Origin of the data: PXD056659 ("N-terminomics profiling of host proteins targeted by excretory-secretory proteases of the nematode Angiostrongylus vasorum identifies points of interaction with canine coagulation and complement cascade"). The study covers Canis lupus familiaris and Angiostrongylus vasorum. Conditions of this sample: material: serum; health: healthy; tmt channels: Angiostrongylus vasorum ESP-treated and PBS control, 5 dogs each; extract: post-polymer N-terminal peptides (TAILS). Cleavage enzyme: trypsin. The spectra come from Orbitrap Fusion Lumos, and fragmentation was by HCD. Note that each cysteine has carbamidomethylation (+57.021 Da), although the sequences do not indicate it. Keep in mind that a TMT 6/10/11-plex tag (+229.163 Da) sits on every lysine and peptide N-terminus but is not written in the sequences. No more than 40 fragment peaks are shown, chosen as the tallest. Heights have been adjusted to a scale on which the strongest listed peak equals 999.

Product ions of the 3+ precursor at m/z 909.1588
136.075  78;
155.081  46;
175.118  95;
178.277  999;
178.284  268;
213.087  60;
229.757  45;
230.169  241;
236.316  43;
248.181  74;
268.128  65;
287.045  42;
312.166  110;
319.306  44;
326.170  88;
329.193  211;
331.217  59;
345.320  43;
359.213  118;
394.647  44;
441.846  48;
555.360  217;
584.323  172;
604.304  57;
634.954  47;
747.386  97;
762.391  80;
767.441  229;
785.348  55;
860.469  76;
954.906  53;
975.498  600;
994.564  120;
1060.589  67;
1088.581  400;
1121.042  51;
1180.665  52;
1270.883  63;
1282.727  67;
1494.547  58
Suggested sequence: EPQYLDLPSTATSVNIPDLLPGR
Estimated probability: 99%
Monoisotopic mass: 2724.4537 Da; Intensity explained: 58%; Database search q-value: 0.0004; Precursor neutral mass: 2724.455 Da; Peptide ends: one end was not made by the enzyme; Stretches of unproven order: P2-Q3, P8-T12, S13-V14, N15-I16, P17-D18, P21-G22
Explained peaks:
- b(6), 975.498
- b(7), 1088.581
- cleaved tag, 230.169
- y(7), 767.441
- y(5), 555.360
- y(3), 329.193
- b(3), 584.323
- y(9), 994.564
- b(1), 359.213
- y(3)-NH3, 312.166
- b(4), 747.386
- y(1), 175.118
- int DLP, 326.170
- immonium Y, 136.075
- b(5), 860.469
- a(7), 1060.589
- int PD, 213.087
- a(1), 331.217
- y(11), 1180.665
- int PG, 155.081